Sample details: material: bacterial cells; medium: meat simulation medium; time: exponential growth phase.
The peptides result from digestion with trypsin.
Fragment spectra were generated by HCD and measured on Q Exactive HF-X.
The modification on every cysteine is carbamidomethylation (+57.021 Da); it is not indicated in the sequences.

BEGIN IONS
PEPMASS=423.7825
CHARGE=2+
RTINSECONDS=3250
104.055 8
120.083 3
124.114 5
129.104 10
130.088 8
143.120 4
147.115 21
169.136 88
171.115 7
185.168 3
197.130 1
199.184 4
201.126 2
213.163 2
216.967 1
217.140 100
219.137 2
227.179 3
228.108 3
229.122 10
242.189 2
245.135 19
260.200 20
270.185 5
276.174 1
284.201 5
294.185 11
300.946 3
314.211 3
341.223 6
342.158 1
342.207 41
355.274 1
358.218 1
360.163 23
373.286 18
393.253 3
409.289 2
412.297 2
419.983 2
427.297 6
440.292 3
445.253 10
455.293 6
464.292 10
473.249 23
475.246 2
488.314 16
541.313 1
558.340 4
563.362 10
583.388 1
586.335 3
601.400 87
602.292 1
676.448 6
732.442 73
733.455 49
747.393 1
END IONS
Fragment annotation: 147.115 y1 +K; 294.185 y2 +F; 393.253 y3 +V; 464.292 y4 +A; 563.362 y5 +V; 676.448 y6 +L; 171.115 b2 +LG; 284.201 b3 +L; 129.104 y1-H2O; 130.088 y1-NH3; 276.174 y2-H2O; 143.120 a2; 120.083 Imm-F
Rank 1: LGLVAVFK - 99%
Chemical formula: C42H71N9O9 | Matched intensity: 13% | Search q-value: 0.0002 | From protein: UPF0122 protein BTBSAS_80082 (ylxM, A0A1D2K7J0) | Location: 69-76 | Taxon: Brochothrix thermosphacta | Measured neutral mass: 845.550 Da | Order not fixed by the main ion series: L1-G2
Likely also present: IMLDLIK/2 at m/z 423.27, with 245.135 b2; 260.200 y2; 358.218 b3; 373.286 y3; 473.249 b4; 488.314 y4; 586.335 b5; 601.400 y5; 732.442 y6